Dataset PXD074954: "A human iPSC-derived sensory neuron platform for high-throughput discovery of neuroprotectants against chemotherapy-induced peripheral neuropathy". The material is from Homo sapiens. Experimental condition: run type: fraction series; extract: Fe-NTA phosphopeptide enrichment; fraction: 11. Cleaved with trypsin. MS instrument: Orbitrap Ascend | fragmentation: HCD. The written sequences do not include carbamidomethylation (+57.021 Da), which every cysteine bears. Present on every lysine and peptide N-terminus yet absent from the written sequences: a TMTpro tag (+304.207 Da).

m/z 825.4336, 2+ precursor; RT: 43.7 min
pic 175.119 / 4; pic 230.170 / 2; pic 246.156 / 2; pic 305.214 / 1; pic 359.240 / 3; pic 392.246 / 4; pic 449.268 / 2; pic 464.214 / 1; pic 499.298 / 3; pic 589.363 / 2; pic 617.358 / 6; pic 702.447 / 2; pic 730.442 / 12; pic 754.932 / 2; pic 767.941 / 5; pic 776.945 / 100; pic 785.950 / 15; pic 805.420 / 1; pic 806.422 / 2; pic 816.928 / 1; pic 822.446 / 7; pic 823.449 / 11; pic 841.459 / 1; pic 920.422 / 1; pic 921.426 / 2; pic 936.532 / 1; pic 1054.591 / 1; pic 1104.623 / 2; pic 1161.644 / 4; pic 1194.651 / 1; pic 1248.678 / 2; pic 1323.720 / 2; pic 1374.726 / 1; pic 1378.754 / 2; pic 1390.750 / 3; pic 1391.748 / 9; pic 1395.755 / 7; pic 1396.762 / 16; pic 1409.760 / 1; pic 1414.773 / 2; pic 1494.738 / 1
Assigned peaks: 175.119 [y1+], 246.156 [y2+], 359.240 [y3+], 920.422 [y8+], 392.246 [b1+], 449.268 [b2+], 617.358 [b4+], 730.442 [b5+], 499.298 [y5-H3PO4+], 822.446 [y8-H3PO4+], 589.363 [a4+], 702.447 [a5+], 305.214 [tag ion]
Matches:
  SGPALPPEGT[Phospho]LAR (very strong, 99%)
Formula: C63[13C]7H118N17[15N]2O24P | Backbone bonds with an ion: 7 of 12 | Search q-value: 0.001 | Observed mass: 1648.853 Da | Order taken from the database: P3-A4, P6-T10